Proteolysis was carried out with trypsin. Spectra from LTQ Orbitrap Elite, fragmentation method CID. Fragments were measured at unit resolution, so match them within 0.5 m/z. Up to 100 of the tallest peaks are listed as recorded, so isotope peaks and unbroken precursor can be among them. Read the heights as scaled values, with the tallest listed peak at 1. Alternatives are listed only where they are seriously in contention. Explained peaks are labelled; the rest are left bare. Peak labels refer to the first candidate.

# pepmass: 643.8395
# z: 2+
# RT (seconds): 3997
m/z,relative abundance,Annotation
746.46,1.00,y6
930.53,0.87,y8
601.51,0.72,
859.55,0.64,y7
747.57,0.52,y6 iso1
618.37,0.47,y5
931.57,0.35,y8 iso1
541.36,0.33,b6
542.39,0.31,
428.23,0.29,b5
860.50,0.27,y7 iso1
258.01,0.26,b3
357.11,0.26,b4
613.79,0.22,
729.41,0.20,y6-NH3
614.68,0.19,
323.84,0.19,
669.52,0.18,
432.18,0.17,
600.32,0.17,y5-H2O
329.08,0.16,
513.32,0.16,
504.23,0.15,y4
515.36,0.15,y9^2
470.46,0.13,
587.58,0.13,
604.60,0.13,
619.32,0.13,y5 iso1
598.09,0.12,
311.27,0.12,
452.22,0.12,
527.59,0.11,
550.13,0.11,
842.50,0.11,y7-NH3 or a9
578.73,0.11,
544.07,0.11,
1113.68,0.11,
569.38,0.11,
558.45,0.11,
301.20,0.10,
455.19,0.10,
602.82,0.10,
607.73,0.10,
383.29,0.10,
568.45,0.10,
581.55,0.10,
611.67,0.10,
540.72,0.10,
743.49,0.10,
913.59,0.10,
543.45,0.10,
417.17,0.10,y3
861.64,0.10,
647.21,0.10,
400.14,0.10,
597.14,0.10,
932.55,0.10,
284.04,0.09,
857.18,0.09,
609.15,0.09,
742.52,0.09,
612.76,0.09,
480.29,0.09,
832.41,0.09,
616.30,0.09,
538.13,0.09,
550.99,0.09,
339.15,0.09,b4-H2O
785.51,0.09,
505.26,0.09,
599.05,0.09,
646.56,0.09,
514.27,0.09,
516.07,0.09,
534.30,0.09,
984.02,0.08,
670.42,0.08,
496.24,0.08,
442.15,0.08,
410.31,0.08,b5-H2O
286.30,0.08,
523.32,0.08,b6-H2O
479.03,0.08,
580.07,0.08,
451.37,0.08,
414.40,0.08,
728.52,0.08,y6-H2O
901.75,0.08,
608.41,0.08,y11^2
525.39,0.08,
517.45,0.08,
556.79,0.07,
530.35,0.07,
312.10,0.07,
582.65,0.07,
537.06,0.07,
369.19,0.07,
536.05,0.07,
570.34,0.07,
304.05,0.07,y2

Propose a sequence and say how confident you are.
* ADAVAIQNSLER | confident, 99%